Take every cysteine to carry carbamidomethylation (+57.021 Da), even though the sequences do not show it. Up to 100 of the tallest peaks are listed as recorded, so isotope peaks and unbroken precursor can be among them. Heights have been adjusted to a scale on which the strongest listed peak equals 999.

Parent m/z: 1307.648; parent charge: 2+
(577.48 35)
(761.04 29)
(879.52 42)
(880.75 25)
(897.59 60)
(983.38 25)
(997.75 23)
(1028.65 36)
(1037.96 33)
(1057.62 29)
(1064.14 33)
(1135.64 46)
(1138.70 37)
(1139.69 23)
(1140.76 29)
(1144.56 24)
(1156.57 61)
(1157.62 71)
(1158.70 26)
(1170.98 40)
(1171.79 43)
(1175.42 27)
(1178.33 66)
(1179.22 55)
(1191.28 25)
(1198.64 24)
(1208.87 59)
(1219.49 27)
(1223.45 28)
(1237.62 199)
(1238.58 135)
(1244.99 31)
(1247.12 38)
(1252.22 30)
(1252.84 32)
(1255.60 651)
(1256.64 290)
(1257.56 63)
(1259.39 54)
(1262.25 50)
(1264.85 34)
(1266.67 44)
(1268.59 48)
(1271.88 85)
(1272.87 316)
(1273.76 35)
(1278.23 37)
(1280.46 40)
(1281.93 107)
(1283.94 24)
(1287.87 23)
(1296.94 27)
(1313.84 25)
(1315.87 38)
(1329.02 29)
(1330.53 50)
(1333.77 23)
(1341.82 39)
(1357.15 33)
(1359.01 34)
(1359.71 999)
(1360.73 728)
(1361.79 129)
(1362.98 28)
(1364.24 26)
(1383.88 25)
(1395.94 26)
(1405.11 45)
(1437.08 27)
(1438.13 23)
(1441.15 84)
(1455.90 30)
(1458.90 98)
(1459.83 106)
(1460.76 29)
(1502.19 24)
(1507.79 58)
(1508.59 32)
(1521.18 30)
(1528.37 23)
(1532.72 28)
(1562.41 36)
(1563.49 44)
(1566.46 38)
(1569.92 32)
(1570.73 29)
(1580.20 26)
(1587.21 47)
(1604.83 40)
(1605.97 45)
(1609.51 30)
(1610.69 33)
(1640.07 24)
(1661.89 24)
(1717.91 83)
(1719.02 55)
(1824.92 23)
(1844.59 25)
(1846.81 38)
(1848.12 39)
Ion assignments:
1359.71 → y12
1458.90 → y13
1717.91 → y15
897.59 → b8
1028.65 → b9
1156.57 → b10
1255.60 → b11
1569.92 → y14-NH3
879.52 → b8-H2O
1237.62 → b11-H2O
1256.64 → b11 isotope
1360.73 → y12 isotope
1459.83 → y13 isotope
1570.73 → y14-NH3 isotope
1719.02 → y15 isotope
Rank 1: VVFTGTYEMQVPNEEEALFAALR (90%)
Modified residues: none
Chemical formula: C118H180N28O37S
Monoisotopic mass: 2613.2785 Da
Bonds covered: 4 of 22
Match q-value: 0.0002
From protein: Diaminopimelate epimerase (dapF, A0AAC9QUD1)
Protein's organism: Eubacterium limosum
Measured neutral mass: 2613.281 Da

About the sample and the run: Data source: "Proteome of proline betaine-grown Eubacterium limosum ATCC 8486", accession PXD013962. Sample from Eubacterium limosum. The protease used was trypsin. Run on Orbitrap Fusion. Fragments were measured at unit resolution, so match them within 0.5 m/z.